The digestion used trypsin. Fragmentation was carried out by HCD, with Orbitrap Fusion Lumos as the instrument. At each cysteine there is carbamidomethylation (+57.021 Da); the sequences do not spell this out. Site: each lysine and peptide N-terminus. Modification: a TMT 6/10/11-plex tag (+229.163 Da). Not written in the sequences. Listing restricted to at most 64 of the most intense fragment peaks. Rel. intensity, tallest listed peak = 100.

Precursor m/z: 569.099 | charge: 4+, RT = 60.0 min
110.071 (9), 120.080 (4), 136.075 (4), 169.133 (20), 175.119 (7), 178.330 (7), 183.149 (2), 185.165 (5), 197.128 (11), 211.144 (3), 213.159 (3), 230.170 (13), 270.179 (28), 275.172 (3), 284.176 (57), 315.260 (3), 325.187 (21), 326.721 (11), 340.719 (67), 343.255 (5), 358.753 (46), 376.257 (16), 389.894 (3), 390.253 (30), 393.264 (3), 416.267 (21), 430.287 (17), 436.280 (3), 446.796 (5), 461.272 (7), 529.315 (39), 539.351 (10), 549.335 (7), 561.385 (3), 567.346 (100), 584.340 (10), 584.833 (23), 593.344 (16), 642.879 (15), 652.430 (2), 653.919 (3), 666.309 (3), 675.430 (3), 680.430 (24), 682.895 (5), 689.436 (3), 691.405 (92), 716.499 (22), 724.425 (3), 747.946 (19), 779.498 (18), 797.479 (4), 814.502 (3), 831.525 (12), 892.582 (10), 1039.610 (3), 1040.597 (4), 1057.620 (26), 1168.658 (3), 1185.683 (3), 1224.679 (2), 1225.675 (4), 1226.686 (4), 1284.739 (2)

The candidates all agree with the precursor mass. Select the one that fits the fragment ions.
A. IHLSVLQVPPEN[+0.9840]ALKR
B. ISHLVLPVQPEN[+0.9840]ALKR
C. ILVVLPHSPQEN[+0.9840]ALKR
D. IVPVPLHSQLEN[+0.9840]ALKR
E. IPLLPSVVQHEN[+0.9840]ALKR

B
Match counts for b and y ions: 18 for A, 25 for B, 8 for C, 6 for D and 7 for E.

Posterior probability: 0.99
What each peak is: 175.119 [y1], 716.499 [y4], 358.753 [y4++], 831.525 [y5], 416.267 [y5++], 1057.620 [y7], 529.315 [y7++], 1185.683 [y8], 593.344 [y8++], 1284.739 [y9], 642.879 [y9++], 691.405 [y10++], 461.272 [y10+++], 747.946 [y11++], 797.479 [y12++], 343.255 [b1], 430.287 [b2], 567.346 [b3], 284.176 [b3++], 680.430 [b4], 340.719 [b4++], 779.498 [b5], 390.253 [b5++], 892.582 [b6], 446.796 [b6++], 814.502 [y5-NH3], 1039.610 [y7-H2O], 1040.597 [y7-NH3], 1168.658 [y8-NH3], 584.340 [y8-H2O++], 584.833 [y8-NH3++], 682.895 [y10-NH3++], 549.335 [b3-H2O], 275.172 [b3-H2O++], 315.260 [a1], 539.351 [a3], 169.133 [internal-PV-CO], 183.149 [internal-LP-CO], 185.165 [internal-LV-CO], 197.128 [internal-PV], 211.144 [internal-LP], 213.159 [internal-LV], 325.187 [internal-PVQ], 666.309 [internal-PVQPEN[+0.9840]], 110.071 [imm. H], 230.170 [tag ion]